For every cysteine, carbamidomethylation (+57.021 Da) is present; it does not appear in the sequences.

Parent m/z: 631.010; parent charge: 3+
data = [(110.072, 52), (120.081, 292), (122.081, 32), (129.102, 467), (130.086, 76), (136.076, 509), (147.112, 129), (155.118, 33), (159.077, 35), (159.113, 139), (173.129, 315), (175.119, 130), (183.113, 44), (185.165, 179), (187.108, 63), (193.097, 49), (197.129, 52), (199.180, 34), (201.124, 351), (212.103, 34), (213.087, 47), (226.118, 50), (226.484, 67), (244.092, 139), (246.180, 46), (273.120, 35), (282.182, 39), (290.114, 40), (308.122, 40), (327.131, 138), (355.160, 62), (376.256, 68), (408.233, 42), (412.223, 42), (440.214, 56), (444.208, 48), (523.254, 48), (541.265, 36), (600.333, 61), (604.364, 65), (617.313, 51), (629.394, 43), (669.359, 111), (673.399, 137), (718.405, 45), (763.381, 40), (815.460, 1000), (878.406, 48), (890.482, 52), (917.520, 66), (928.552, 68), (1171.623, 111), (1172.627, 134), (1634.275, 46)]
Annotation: y1 +K 147.112 | y3 +TK 376.256 | y5 +DI 604.364 | y6 +N 718.405 | y7 +P 815.460 | y7 2+ 408.233 | y8 +I 928.552 | y10 +DQ 1171.623 | b2 +LS 201.124 | y1-H2O 129.102 | y1-NH3 130.086 | b2-H2O 183.113 | b3-H2O 282.182 | a2 173.129 | internal-SV-CO 159.113 | internal-SV 187.108 | internal-PN 212.103 | internal-DQ 244.092 | internal-GYS-H2O 290.114 | internal-GYS 308.122 | internal-PND 327.131 | internal-IPND 440.214 | internal-SLDQ 444.208 | internal-PNDITK 669.359 | imm Y 136.076 | y10 isotope 1172.627
Sequence: LSVGYSLDQIPNDITKK (firm)
Modifications: none; Chemical formula: C84H139N21O28; Matched intensity: 70%; Bonds covered: 8 of 16; Organism: Solanum lycopersicum; Residues the ladder does not order: L1-S2, V3-L7, D8-Q9, D13-I14, T15-K16

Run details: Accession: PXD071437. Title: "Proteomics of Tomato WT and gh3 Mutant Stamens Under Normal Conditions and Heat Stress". Sampled organism(s): Solanum lycopersicum. Experimental condition: strain: Micro-Tom; material: stamens from 10 mm floral buds. Proteolytic enzyme: trypsin. The mass spectrometer used for acquisition was Q Exactive.